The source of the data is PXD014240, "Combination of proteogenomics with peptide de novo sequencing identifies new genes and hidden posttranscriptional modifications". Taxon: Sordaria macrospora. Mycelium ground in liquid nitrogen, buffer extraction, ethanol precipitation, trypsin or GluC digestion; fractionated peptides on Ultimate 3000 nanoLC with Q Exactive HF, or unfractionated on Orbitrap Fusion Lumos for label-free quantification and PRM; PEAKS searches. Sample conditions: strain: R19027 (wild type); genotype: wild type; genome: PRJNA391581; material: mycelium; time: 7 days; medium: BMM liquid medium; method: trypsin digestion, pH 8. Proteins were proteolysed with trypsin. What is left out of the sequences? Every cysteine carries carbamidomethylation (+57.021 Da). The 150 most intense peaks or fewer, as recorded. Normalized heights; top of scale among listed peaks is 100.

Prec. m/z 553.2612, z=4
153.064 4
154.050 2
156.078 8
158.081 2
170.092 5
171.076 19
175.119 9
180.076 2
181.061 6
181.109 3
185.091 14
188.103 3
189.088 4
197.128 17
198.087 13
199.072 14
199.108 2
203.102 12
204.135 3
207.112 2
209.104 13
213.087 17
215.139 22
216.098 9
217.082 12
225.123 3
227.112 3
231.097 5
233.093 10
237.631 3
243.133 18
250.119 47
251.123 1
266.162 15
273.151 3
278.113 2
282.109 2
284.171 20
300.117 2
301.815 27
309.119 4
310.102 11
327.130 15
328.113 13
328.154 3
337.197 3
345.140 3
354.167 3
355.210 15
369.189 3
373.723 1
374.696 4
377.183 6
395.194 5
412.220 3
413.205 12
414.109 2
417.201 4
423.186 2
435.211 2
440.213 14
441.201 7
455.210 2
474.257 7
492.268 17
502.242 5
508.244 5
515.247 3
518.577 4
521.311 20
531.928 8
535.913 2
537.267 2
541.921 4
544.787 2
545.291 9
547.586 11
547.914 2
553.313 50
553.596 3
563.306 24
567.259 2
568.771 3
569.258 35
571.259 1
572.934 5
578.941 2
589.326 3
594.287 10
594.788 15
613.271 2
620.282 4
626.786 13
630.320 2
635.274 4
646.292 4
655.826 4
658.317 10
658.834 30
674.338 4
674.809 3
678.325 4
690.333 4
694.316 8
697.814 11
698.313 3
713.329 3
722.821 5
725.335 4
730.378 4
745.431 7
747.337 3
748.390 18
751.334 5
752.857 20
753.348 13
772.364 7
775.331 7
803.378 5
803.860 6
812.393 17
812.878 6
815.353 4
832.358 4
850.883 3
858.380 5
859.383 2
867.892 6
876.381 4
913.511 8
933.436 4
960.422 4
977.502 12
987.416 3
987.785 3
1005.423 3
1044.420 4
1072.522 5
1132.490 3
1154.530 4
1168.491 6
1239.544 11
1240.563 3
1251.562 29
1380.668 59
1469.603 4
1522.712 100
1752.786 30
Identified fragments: 284.171 is y2 +HK, 355.210 is y3 +A, 492.268 is y4 +H, 563.306 is y5 +A, 748.390 is y7 +GQ, 374.696 is y7(2+), 1154.530 is y10 +YNE, 655.826 is y11(2+) +R, 713.329 is y12(2+) +D, 1522.712 is y13 +P, 508.244 is y13(3+), 812.393 is y14(2+) +T, 541.921 is y14(3+), 1752.786 is y15 +E, 933.436 is y16(2+) +I, 216.098 is b2 +QS, 345.140 is b3 +E, 266.162 is y2-18, 337.197 is y3-18, 474.257 is y4-18, 674.338 is y6-17, 568.771 is y10-18(2+), 752.857 is y13-18(2+), 753.348 is y13-17(2+), 803.378 is y14-18(2+), 803.860 is y14-17(2+), 867.892 is y15-18(2+), 198.087 is b2-18, 199.072 is b2-17, 327.130 is b3-18, 328.113 is b3-17, 440.213 is b4-18, 441.201 is b4-17, 569.258 is b5-18, 722.821 is b12-18(2+), 751.334 is b13-18(2+), 815.353 is b14-18(2+), 850.883 is b15-18(2+), 188.103 is a2, 369.189 is PDR internal, 417.201 is AHAH internal, 646.292 is PDRYN internal
Top hit: QSEIETPDRYNEGQAHAHK (confidence 0.99)
Formula: C92H140N30O34 | Monoisotopic mass: 2209.0148 Da | Precursor error: +0.4 ppm | Explained intensity: 38% | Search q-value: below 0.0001 | Source protein: Uncharacterized protein (SMACR_05766, A0A8S8ZQQ4) | Residues: 50-68 | Protein's organism: Sordaria macrospora | Neutral mass: 2209.016 Da | Order taken from the database: Q1-S2, Y10-E12, G13-Q14, H18-K19